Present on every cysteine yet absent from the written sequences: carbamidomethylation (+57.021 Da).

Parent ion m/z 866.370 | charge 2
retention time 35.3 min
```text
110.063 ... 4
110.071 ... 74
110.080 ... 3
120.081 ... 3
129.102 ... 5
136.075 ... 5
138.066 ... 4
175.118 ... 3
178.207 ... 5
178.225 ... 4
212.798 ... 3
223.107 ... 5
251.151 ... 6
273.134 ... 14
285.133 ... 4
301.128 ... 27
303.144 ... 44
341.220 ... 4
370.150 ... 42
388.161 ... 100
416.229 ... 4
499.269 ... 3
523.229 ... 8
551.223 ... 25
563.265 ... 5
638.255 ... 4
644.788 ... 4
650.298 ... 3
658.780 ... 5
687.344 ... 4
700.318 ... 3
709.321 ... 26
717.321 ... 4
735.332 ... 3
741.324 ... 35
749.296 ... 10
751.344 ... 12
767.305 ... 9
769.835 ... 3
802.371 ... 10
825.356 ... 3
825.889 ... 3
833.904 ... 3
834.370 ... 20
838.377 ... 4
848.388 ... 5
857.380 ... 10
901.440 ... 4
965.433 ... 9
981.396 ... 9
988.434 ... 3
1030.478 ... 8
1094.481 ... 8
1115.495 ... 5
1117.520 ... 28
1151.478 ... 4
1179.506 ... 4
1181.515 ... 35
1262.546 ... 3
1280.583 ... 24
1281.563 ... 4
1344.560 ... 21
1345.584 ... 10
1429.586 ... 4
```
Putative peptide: SYHYSEVDTSM[+15.9949]LHF, probability 99%
PTMs: oxidation on M11; Molecular formula: C77H106N18O26S; Intensity explained: 87%; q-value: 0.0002; Neutral mass: 1730.725 Da; Peptide ends: one end was not made by the enzyme
Fragment matches: {"Imm-H": 110.071, "Imm-F": 120.081, "Imm-Y": 136.075, "a2": 223.107, "int(LH)": 251.151, "int(YH-CO)": 273.134, "y2-H2O": 285.133, "int(YH)": 301.128, "y2": 303.144, "b3-H2O": 370.150, "b3": 388.161, "y3": 416.229, "y4-CH4SO": 499.269, "a4": 523.229, "b4": 551.223, "y4": 563.265, "b5": 638.255, "y5": 650.298, "y6-CH4SO": 687.344, "y12-CH4SO 2+": 709.321, "y12 2+": 741.324, "b6-H2O": 749.296, "y6": 751.344, "b6": 767.305, "y7-CH4SO": 802.371, "p-CH4SO 2+": 834.370, "y8-CH4SO": 901.440, "y8": 965.433, "b8": 981.396, "y9-CH4SO": 1030.478, "y9": 1094.481, "y10-CH4SO": 1117.520, "b10-H2O": 1151.478, "y10": 1181.515, "y11-CH4SO": 1280.583, "y11": 1344.560, "y11 iso1": 1345.584, "b12": 1429.586}

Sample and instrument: Instrument used: Orbitrap Fusion ETD. Fragmentation used: HCD. Source: synthetic peptides.